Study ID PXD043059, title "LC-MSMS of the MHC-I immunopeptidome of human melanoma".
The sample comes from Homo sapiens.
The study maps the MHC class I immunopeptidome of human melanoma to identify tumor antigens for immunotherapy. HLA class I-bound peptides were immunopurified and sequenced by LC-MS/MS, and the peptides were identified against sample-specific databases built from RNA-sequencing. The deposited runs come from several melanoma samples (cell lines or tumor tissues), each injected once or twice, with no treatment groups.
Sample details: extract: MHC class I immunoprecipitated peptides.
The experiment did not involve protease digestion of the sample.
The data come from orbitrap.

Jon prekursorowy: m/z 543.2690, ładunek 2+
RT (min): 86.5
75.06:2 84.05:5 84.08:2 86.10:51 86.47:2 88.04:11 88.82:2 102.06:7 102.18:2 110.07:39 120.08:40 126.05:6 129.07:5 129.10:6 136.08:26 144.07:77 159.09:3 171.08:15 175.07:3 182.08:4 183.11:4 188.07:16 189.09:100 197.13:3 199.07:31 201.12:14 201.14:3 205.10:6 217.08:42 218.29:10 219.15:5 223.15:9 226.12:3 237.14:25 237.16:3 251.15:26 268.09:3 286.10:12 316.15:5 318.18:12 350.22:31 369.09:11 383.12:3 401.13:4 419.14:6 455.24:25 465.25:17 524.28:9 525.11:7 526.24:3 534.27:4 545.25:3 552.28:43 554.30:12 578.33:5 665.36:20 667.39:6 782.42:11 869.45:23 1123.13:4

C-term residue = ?
W = tryptophan.

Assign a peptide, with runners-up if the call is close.
DTSDIVHIW (99%)

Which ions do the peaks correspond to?
86.10 [Imm-L/I], 88.04 [a(1)], 110.07 [Imm-H], 159.09 [Imm-W], 189.09 [a(2)], 199.07 [b(2)-H2O], 205.10 [y(1)], 217.08 [b(2)], 223.15 [int(HI-CO)], 237.14 [int(VH)], 251.15 [int(HI)], 286.10 [b(3)-H2O], 316.15 [int(SDI)], 318.18 [y(2)], 350.22 [int(IVH)], 401.13 [b(4)-H2O], 419.14 [b(4)], 455.24 [y(3)], 465.25 [int(DIVH)], 534.27 [p-H2O++], 554.30 [y(4)], 667.39 [y(5)], 782.42 [y(6)], 869.45 [y(7)]

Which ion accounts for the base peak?
It is a(2) at m/z 189.09: the first 2 residues (DT), charge 1+, minus CO.

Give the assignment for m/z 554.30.
m/z 554.30 represents y(4), namely the last 4 residues (VHIW), charge 1+.